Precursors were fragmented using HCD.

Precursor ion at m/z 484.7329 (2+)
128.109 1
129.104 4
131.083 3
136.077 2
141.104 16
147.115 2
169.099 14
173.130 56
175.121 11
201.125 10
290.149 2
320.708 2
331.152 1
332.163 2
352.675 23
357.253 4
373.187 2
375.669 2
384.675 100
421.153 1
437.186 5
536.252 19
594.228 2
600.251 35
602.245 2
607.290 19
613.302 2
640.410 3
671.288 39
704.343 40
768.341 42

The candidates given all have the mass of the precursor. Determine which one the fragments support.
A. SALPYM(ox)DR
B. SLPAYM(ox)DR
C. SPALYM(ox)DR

B fits best. The matched b and y ions number 4 for A, 8 for B and 4 for C.

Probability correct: 99%
Labelled peaks:
Y immonium	136.077
int PA-CO	141.104
int PA	169.099
a2	173.130
y1	175.121
b2	201.125
y2	290.149
int PAY	332.163
y6-CH4SO²⁺	352.675
y3-CH4SO	373.187
y6-H2O²⁺	375.669
y6²⁺	384.675
y3	437.186
y4-CH4SO	536.252
int PAYM(ox)D	594.228
y4	600.251
y5-CH4SO	607.290
y5	671.288
y6-CH4SO	704.343
y6	768.341